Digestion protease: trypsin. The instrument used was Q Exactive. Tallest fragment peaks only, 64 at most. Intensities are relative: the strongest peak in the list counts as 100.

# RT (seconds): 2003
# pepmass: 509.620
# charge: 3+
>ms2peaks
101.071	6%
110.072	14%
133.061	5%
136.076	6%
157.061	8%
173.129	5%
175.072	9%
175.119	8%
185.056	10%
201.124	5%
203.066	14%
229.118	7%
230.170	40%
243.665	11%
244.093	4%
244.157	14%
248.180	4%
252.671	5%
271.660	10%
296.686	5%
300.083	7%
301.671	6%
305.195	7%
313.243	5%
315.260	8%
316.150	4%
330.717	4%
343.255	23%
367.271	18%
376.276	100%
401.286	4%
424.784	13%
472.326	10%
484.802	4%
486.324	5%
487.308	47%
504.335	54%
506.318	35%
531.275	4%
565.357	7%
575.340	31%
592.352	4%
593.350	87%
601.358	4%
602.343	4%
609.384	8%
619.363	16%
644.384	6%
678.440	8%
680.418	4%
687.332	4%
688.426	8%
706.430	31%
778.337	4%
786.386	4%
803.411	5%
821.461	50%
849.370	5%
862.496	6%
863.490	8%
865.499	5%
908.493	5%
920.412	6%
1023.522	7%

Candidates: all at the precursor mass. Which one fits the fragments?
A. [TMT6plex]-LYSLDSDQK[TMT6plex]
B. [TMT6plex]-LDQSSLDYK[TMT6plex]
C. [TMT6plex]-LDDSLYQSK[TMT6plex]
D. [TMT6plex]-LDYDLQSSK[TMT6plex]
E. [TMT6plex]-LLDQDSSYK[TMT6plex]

A: [TMT6plex]-LYSLDSDQK[TMT6plex].

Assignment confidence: 0.99
Peak labels:
* 101.071 = Q immonium
* 136.076 = Y immonium
* 173.129 = int(SL-CO)
* 175.072 = int(DS-CO)
* 185.056 = int(DS-H2O)
* 201.124 = int(SL)
* 203.066 = int(DS)
* 229.118 = int(LD)
* 230.170 = whole tag
* 244.093 = int(DQ)
* 244.157 = y2-NH3²⁺
* 252.671 = y2²⁺
* 301.671 = y3-NH3²⁺
* 315.260 = a1
* 316.150 = int(SLD)
* 343.255 = b1
* 376.276 = y1
* 486.324 = y2-H2O
* 487.308 = y2-NH3
* 504.335 = y2
* 506.318 = b2
* 565.357 = a3
* 575.340 = b3-H2O
* 593.350 = b3
* 619.363 = y3
* 678.440 = a4
* 688.426 = b4-H2O
* 706.430 = b4
* 803.411 = y5-H2O
* 821.461 = b5
* 908.493 = b6
* 1023.522 = b7
Looks chimeric with: [TMT6plex]-WDSC[Carbamidomethyl]AAHAILR/3 at m/z 510.27, with y1 175.119, y3 401.286, y4 472.326, b2 531.275, y5 609.384, y6 680.418, b4 778.337, b6 920.412